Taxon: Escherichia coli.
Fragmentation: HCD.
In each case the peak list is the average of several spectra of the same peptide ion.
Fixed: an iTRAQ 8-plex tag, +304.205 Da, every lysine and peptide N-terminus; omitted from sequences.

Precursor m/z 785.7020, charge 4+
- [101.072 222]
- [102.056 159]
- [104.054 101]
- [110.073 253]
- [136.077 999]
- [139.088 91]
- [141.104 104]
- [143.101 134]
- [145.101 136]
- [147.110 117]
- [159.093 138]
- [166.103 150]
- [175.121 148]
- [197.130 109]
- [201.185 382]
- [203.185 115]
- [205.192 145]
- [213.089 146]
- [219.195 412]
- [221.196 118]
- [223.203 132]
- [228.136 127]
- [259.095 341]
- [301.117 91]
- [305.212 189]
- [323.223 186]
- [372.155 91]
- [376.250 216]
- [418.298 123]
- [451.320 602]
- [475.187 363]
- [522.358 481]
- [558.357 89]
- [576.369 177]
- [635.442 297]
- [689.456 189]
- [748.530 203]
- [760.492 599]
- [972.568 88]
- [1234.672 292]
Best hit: AISIAPDFDYALVQIDGQAVILAK [probable]
Molecular formula: C131[13C]14H235N33[15N]2O41
Calculated mass: 3138.7790 Da
Taxon: Escherichia coli
Order not shown by the fragments: I2-S3, P6-D7, F8-D9, Y10-V20
Peak labels: 136.077 [imm. Y] | 451.320 [y1] | 760.492 [b5] | 522.358 [y2] | 475.187 [internal PDFD] | 635.442 [y3] | 1234.672 [b9] | 101.072 [imm. Q] | 376.250 [b1] | 748.530 [y4] | 689.456 [b4] | 305.212 [tag ion] | 576.369 [b3] | 213.089 [internal PD] | 228.136 [internal VQ] | 301.117 [internal DGQ] | 372.155 [internal DGQA] | 558.357 [b3-H2O] | 972.568 [b7]